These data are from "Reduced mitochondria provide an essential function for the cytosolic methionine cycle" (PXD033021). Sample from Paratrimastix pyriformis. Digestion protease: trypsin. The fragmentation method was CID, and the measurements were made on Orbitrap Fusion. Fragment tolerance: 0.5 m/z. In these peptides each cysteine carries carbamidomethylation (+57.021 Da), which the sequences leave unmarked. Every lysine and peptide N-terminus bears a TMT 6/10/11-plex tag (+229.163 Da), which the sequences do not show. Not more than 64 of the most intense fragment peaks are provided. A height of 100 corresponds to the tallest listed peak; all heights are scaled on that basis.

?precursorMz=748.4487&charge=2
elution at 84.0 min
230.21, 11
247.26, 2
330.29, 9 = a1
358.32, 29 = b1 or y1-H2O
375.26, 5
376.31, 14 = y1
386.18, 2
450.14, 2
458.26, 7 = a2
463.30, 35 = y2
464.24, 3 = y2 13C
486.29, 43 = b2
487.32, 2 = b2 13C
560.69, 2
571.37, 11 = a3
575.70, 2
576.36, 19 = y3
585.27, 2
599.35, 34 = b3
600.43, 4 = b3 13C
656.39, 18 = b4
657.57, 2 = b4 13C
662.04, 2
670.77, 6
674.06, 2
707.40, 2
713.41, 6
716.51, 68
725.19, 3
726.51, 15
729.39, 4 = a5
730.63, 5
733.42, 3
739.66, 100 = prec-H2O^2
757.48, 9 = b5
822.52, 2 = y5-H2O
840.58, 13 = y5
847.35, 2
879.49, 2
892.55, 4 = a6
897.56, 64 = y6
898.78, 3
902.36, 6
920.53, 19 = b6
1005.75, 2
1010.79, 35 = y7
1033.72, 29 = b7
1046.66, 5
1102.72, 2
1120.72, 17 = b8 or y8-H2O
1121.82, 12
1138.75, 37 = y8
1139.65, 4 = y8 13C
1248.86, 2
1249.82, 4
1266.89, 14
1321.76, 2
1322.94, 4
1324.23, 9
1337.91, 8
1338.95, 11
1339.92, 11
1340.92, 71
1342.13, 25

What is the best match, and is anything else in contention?
#1 QQLGTYISK | high

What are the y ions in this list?
y1, y2, y3, y5, y6, y7 and y8.

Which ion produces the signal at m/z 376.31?
The identity of the m/z 376.31 peak is y1: the last residue (K), charge 1+.

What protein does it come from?
26S proteasome non-ATPase regulatory subunit 3 (PAPYR_5327, A0ABQ8UKQ9), residues 52 to 60.

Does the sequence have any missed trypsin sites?
None.